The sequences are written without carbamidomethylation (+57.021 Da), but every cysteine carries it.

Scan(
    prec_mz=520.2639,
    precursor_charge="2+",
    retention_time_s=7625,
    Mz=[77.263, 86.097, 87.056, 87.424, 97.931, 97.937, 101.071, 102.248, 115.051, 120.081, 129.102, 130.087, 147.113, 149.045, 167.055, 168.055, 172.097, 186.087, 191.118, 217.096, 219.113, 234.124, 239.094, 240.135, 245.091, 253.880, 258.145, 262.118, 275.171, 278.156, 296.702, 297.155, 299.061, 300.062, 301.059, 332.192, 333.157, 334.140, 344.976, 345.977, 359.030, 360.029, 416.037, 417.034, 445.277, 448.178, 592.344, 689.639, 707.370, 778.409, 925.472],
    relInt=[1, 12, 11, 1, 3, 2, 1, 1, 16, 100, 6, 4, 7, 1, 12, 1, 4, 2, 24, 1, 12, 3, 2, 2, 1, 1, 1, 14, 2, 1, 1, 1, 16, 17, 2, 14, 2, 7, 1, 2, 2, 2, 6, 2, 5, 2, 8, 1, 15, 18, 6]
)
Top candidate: (carb)-AFADFLGQK
Posterior probability: 0.85
Mods: carbamylation on the N-terminus
Molecular formula: C48H70N12O14
Explained intensity: 77%
Bond coverage: 8 of 8
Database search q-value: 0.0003
Neutral mass: 1038.513 Da
Annotation:
immonium L/I 86.097
a1 87.056
immonium Q 101.071
b1 115.051
immonium F 120.081
y1-H2O 129.102
y1-NH3 130.087
y1 147.113
int. GQ 186.087
int. FA-CO 191.118
int. FA 219.113
a2 234.124
y2-NH3 258.145
b2 262.118
y2 275.171
y3 332.192
b3 333.157
int. FAD 334.140
y4 445.277
b4 448.178
y5 592.344
y6 707.370
y7 778.409
y8 925.472

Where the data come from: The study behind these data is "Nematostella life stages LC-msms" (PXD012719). The biological source of the sample is Nematostella vectensis. Proteins were cut into peptides with trypsin. Setup: Q Exactive, HCD.